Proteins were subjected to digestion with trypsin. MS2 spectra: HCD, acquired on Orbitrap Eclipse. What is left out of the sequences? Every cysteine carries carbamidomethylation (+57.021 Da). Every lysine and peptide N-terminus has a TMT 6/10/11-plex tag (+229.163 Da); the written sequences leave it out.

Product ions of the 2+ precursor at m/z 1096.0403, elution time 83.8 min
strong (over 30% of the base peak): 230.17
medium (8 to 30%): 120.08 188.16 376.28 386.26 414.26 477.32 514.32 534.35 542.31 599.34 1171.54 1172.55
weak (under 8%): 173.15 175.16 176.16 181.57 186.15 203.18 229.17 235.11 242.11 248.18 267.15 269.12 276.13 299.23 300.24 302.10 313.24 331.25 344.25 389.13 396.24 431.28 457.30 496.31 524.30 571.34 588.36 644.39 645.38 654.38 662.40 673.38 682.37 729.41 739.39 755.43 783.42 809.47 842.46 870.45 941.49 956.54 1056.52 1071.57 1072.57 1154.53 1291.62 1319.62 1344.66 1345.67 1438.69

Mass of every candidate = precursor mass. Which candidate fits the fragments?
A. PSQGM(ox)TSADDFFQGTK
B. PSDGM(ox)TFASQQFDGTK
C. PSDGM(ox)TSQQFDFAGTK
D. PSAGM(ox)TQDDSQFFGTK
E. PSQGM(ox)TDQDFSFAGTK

A, sequence PSQGM(ox)TSADDFFQGTK. Per candidate, the matched b and y ions number 11 for A, 4 for B, 4 for C, 6 for D and 7 for E.

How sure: 99%
Fragment ions:
ion	m/z
y1	376.28
y2	477.32
y3	534.35
y4	662.40
y5	809.47
y6	956.54
y7	1071.57
y10	1344.66
b2	414.26
b3	542.31
b4	599.34
y4-H2O	644.39
y4-NH3	645.38
b2-H2O	396.24
b3-H2O	524.30
b5-CH4SO	682.37
b6-CH4SO	783.42
b7-CH4SO	870.45
b8-CH4SO	941.49
b9-CH4SO	1056.52
b10-CH4SO	1171.54
a1	299.23
a2	386.26
a3	514.32
a4	571.34
internal-FQ	276.13
internal-ADD	302.10
internal-SADD	389.13
F immonium	120.08
cleaved tag	230.17
y7 13C	1072.57
b10-CH4SO 13C	1172.55